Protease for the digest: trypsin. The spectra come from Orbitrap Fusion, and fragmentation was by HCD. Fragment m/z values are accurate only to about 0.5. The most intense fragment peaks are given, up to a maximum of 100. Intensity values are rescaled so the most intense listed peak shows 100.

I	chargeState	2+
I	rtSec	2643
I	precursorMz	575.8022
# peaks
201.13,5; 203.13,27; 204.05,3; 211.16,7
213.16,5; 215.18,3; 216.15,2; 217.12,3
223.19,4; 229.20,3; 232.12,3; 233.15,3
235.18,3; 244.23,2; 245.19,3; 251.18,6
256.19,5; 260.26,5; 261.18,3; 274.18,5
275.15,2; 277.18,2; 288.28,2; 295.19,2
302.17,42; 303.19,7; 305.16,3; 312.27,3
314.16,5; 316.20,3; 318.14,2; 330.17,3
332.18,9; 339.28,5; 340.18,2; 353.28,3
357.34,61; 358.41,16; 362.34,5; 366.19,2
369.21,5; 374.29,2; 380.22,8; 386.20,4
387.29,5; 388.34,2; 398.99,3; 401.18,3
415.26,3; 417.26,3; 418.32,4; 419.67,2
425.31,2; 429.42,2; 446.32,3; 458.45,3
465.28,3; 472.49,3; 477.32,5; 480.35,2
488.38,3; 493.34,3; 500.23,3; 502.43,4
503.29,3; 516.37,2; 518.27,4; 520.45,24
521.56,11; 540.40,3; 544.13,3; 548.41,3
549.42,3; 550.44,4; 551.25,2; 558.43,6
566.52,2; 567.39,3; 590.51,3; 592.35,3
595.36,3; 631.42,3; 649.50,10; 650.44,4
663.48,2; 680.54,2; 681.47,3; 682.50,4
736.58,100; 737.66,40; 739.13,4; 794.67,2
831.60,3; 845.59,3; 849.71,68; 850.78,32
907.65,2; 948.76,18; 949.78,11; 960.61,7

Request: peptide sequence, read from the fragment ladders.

Precursor: m/z 575.8022; charge: 2+; neutral mass: 1149.590 Da.

y ladder as read from the C-terminus, with water plus a proton (19.018) as the base:
y2 260.26: +241.24 = a mass that would fit K/Q + L/I
y3 357.34: +97.08 = P
y4 520.45: +163.11 = Y
y5 649.50: +129.05 = E
y6 736.58: +87.08 = S
y7 849.71: +113.13 = L/I
y8 948.76: +99.05 = V
The gap from the last y ion to the whole peptide (MH+) is 201.84, which corresponds to a mass that would fit A + M, or C + V, or D + S, or T + T

From the N-terminus, the b series, with one proton (1.007) as its origin:
b2 203.13: +202.12 = a mass that would fit A + M, or C + V, or D + S, or T + T
b3 302.17: +99.04 = V
b4 415.26: +113.09 = L/I

Result: [202.12 Da]VLSEYP[241.24 Da], incomplete where a mass is shown. Mass does not tell L from I, so L stands for either.

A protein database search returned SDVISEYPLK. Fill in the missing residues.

Gap 202.12 -> SD (202.059)
Gap 241.24 -> LK (241.179)
Whole peptide: calculated 1149.592 Da, measured 1149.590.

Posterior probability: 99%
Ion assignments: 260.26 y2 +LK | 357.34 y3 +P | 520.45 y4 +Y | 649.50 y5 +E | 736.58 y6 +S | 849.71 y7 +I | 948.76 y8 +V | 203.13 b2 +SD | 302.17 b3 +V | 415.26 b4 +I | 831.60 y7-18 | 358.41 y3 M+1 | 521.56 y4 M+1 | 650.44 y5 M+1 | 737.66 y6 M+1 | 850.78 y7 M+1 | 949.78 y8 M+1